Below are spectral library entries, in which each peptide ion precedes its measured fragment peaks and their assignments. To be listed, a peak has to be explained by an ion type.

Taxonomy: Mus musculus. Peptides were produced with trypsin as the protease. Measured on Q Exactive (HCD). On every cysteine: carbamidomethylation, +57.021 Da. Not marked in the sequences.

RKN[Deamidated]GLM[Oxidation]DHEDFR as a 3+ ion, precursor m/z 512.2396
1. 110.07|48 "H immonium"
2. 120.08|16 "F immonium"
3. 158.09|7 "y1-NH3"
4. 175.12|23 "y1"
5. 285.20|14 "b2"
6. 322.19|100 "y2"
7. 352.16|22 "y5++"
8. 400.23|27 "b3"
9. 437.21|8 "y3"
10. 485.24|16 "b8++"
11. 490.91|41 "prec-CH4SO+++"
12. 566.26|28 "y4"
13. 607.27|17 "b10++"
14. 703.31|18 "y5"
15. 768.40|9 "b7-CH4SO"
16. 818.34|12 "y6"
Assignment confidence: very high, 98%

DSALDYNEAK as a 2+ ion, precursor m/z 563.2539
1. 84.04|20 "E-H2O immonium"
2. 84.08|43 "K-NH3 immonium"
3. 86.10|100 "L/I immonium"
4. 87.06|13 "N immonium"
5. 102.05|40 "E immonium"
6. 129.10|48 "y1-H2O"
7. 130.09|13 "y1-NH3"
8. 136.07|50 "Y immonium"
9. 147.11|24 "y1"
10. 173.09|66 "internal EA-CO"
11. 175.07|33 "a2"
12. 185.05|62 "b2-H2O"
13. 201.09|68 "internal EA"
14. 203.07|25 "b2"
15. 218.15|13 "y2"
16. 244.09|11 "internal NE"
17. 256.09|60 "b3-H2O"
18. 274.10|21 "b3"
19. 347.19|10 "y3"
20. 461.23|12 "y4"
21. 624.30|26 "y5"
22. 739.32|46 "y6"
23. 852.40|23 "y7"
24. 923.44|9 "y8"
Assignment confidence: very high, 99%

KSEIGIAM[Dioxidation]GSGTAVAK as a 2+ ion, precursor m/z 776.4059
1. 129.10|96 "y1-H2O"
2. 130.09|21 "y1-NH3"
3. 147.11|45 "y1"
4. 200.14|9 "y2-H2O"
5. 216.13|16 "b2"
6. 218.15|67 "y2"
7. 317.22|23 "y3"
8. 330.17|10 "internal SEI"
9. 345.18|24 "b3"
10. 388.25|10 "y4"
11. 430.27|28 "a4"
12. 458.26|22 "b4"
13. 515.28|10 "b5"
14. 573.78|18 "b12-H2O++"
15. 600.37|14 "a6"
16. 609.30|12 "b13-H2O++"
17. 628.37|23 "b6"
18. 690.38|22 "y8"
19. 767.90|17 "prec-NH3++"
20. 853.41|22 "y9"
21. 924.44|70 "y10"
22. 1037.53|16 "y11"
23. 1094.55|100 "y12"
24. 1164.56|11 "b12"
25. 1207.63|30 "y13"
26. 1235.59|34 "b13"
27. 1334.66|18 "b14"
28. 1336.67|17 "y14"
29. 1405.70|10 "b15"
30. 1423.71|31 "y15"
Assignment confidence: high, 90%